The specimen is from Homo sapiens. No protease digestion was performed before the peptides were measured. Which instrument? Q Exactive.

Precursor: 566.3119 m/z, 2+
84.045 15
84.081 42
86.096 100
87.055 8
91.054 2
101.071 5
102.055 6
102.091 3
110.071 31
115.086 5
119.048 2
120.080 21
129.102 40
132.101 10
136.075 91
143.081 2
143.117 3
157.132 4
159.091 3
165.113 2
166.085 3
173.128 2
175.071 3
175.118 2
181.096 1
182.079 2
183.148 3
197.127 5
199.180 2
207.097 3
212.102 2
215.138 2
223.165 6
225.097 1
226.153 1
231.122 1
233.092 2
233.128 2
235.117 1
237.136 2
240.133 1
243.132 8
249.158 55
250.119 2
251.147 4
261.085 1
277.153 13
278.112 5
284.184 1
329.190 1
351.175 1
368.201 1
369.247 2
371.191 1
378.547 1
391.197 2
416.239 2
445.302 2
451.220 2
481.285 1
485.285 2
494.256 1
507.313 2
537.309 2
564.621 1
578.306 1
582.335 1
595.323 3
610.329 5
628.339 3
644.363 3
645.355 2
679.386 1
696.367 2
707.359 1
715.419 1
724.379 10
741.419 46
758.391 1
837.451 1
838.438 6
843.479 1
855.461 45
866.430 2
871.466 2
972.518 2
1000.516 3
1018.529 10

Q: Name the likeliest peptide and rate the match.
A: LYNPRVQEI (firm, 99%)

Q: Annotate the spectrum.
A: 86.096: immonium L/I, 136.075: immonium Y, 249.158: a2, 741.419: y6, 855.461: y7, 84.045: immonium E-H2O, 277.153: b2, 132.101: y1, 1018.529: y8, 87.055: immonium N, 243.132: y2-H2O, 838.438: y7-NH3, 102.055: immonium E, 278.112: int(YN), 101.071: immonium Q, 610.329: int(PRVQE), 644.363: y5, 1000.516: b8, 972.518: a8, 250.119: int(YN-CO), 212.102: int(NP), 391.197: b3, 871.466: b7, 837.451: y7-H2O, 371.191: y3-H2O, 368.201: int(NPR), 843.479: a7, 481.285: int(PRVQ)

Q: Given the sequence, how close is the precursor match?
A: Theoretical m/z = 566.3115, thus error = +0.7 ppm.

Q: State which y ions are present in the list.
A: y1, y5, y6, y7 and y8.

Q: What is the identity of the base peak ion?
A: m/z 86.096 corresponds to immonium L/I, i.e. the immonium ion of leucine or isoleucine.